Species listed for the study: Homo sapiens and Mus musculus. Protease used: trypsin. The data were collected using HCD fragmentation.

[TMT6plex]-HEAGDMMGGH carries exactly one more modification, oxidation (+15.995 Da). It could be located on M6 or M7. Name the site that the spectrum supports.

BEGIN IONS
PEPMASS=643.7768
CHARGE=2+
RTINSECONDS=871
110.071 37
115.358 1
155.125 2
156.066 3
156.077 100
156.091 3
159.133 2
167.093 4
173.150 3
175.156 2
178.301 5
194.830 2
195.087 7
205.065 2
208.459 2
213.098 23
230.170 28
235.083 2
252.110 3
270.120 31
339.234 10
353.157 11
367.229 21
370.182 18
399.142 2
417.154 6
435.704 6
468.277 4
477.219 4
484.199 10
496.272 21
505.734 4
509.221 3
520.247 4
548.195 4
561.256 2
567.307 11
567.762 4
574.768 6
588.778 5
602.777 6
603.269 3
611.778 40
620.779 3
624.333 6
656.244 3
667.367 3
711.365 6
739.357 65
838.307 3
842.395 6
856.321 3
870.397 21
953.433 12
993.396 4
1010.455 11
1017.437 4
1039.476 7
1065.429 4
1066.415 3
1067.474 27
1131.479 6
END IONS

Modification at M7 explains y4 at 417.154, b6^2 at 435.704 and b6 at 870.397; modification at M6 does not. Site = M7; peptide = [TMT6plex]-HEAGDMM[Oxidation]GGH.

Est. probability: 99%
Assigned peaks: 110.071: imm(H), 156.077: y1, 195.087: y2-H2O, 205.065: internal M[Oxidation]G, 213.098: y2, 230.170: intact tag, 252.110: y3-H2O, 270.120: y3, 339.234: a1, 353.157: y4-CH4SO, 367.229: b1, 370.182: b5^2, 399.142: y4-H2O, 417.154: y4, 435.704: b6^2, 468.277: a2, 484.199: y5-CH4SO, 496.272: b2, 509.221: b7^2, 548.195: y5, 567.307: b3, 611.778: parent-CH4SO^2, 624.333: b4, 656.244: y7-CH4SO, 711.365: a5, 739.357: b5, 856.321: y9-CH4SO, 870.397: b6, 953.433: b7-CH4SO, 1010.455: b8-CH4SO, 1017.437: b7, 1067.474: b9-CH4SO, 1131.479: b9